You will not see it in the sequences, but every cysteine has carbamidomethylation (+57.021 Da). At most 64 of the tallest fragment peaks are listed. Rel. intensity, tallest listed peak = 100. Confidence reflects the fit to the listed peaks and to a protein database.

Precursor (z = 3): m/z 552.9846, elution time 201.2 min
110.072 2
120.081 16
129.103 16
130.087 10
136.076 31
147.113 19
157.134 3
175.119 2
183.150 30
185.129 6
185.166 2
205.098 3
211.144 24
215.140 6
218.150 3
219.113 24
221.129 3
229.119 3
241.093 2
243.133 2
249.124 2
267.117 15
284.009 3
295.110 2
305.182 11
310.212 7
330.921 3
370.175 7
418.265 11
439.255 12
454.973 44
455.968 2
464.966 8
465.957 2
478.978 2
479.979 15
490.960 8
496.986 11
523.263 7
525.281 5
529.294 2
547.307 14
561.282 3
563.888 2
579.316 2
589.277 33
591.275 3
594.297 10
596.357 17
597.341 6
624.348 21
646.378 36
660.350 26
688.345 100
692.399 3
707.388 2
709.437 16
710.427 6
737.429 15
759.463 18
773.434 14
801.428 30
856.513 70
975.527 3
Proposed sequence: M(ox)RDGLVIPLVELSAK
Confidence: near certain, 99%
Mods: oxidation on M1 | Mass error: +2.4 ppm | Share of listed intensity explained: 65% | Backbone bonds with an ion: 10 of 14 | Organism: Homo sapiens
Assigned peaks:
y1-H2O	129.103
y1-NH3	130.087
y1	147.113
IP-CO internal	183.150
IP internal	211.144
EL-CO internal	215.140
y2	218.150
VE internal	229.119
EL internal	243.133
y3	305.182
VIP internal	310.212
y4	418.265
PLVE internal	439.255
b5-CH4SO	525.281
y5-H2O	529.294
y5	547.307
a5	561.282
b5	589.277
b6-CH4SO	624.348
y6	646.378
a6	660.350
b6	688.345
b7-CH4SO	737.429
y7	759.463
a7	773.434
b7	801.428
y8	856.513

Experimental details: Sampled organism(s): Homo sapiens. Proteolysis: trypsin. Fragmentation mode: HCD.